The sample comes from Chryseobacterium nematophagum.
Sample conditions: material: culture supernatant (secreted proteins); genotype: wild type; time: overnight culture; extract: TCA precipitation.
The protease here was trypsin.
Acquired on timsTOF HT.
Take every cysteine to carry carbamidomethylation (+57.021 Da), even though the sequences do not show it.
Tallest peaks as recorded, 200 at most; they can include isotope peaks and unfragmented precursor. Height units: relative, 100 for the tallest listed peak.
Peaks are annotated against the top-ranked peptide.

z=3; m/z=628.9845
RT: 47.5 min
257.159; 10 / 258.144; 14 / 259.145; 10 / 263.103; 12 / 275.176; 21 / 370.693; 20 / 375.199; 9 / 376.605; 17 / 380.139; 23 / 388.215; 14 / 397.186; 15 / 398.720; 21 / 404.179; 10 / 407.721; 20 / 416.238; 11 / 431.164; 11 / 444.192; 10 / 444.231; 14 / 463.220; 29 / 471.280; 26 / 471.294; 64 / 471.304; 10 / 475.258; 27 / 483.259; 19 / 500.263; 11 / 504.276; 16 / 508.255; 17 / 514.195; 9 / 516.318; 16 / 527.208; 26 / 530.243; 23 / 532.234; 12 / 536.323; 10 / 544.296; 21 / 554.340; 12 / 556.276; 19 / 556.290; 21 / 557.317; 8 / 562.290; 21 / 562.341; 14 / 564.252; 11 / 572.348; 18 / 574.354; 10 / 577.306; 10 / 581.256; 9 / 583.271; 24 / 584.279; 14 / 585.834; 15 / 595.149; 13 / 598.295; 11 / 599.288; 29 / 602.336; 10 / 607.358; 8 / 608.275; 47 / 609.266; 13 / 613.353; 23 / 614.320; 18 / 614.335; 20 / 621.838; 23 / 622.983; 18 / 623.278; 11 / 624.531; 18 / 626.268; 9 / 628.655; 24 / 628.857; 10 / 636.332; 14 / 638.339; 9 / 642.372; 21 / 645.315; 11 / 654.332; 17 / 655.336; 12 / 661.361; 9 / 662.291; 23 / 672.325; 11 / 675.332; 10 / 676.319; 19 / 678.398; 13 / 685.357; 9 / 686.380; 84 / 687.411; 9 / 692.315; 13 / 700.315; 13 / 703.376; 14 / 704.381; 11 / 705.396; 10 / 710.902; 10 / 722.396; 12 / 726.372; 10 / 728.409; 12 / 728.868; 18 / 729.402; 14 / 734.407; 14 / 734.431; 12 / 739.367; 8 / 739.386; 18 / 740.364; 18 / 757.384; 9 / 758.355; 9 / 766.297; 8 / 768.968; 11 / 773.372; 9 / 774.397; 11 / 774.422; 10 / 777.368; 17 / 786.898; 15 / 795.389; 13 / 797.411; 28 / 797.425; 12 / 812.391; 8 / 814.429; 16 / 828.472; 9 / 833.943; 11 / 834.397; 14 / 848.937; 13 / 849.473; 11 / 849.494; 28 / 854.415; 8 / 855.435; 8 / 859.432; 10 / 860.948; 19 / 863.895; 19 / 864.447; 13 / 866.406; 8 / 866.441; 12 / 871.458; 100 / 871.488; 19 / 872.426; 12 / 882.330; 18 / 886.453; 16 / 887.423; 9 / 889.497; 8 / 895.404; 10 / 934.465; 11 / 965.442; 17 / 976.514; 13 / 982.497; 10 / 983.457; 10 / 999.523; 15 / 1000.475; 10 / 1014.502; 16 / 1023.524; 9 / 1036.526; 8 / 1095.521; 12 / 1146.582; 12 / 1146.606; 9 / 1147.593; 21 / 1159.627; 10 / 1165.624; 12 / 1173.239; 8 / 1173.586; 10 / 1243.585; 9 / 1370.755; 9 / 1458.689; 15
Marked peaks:
871.458	y8+
686.380	y6+
471.294	y4+
608.275	b5-H2O+
797.411	y7-NH3+
527.208	b4+
621.838	y11-NH3++
380.139	b3+
275.176	y2+
398.720	y7-H2O++
407.721	y7++
622.983	precursor-H2O+++
572.348	y5+
1014.502	b8+
814.429	y7+
999.523	y9+
258.144	y2-NH3+
554.340	y5-H2O+
1146.582	y10+
500.263	y9++
257.159	y2-H2O+
982.497	y9-NH3+
626.268	b5+
739.367	b6+
Likeliest peptide: TYDFVLFQGQNTPVQK - 0.99
Elemental formula: C87H129N21O26
Calculated monoisotopic mass: 1883.9418 Da
Neutral mass: 1883.932 Da
Residues whose order the peaks leave open: T1-D3, P13-V14, Q15-K16